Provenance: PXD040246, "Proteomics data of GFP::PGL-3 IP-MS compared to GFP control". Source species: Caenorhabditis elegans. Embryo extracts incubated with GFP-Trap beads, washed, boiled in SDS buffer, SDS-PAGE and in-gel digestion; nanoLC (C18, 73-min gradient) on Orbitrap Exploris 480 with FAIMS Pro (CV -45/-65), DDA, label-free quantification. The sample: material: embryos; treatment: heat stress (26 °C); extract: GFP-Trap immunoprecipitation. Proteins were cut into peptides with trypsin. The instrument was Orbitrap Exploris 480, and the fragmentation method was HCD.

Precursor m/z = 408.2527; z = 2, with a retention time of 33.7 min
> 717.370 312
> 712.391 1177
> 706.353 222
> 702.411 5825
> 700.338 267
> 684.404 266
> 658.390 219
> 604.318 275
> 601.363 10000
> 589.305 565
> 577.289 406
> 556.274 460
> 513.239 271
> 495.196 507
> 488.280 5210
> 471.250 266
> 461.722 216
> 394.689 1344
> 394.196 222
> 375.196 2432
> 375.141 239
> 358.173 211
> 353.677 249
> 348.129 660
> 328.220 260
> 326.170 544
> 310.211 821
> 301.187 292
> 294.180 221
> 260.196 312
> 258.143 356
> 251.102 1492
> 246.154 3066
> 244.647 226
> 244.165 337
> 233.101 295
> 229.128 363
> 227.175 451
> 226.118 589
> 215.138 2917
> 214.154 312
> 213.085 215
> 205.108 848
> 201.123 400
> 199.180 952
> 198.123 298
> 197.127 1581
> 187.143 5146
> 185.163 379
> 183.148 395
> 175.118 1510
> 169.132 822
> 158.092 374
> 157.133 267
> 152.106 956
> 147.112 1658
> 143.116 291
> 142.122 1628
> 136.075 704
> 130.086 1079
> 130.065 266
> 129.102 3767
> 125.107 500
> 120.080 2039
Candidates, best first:
  LTLLEAR	secure, 98%
Modifications: none
Theoretical neutral mass: 814.4913 Da
Error: -0.5 ppm
Matched intensity: 60%
Residues whose order the peaks leave open: none
Peak assignments: 158.092 y1-17 | 175.118 y1 | 187.143 a2 | 197.127 b2-18 | 199.180 int LL-28 | 215.138 b2 | 227.175 int LL | 229.128 y2-17 | 244.647 y4^2 | 246.154 y2 | 301.187 y5^2 | 310.211 b3-18 | 328.220 b3 | 358.173 y3-17 | 375.196 y3 | 471.250 y4-17 | 488.280 y4 | 601.363 y5 | 684.404 y6-18 | 702.411 y6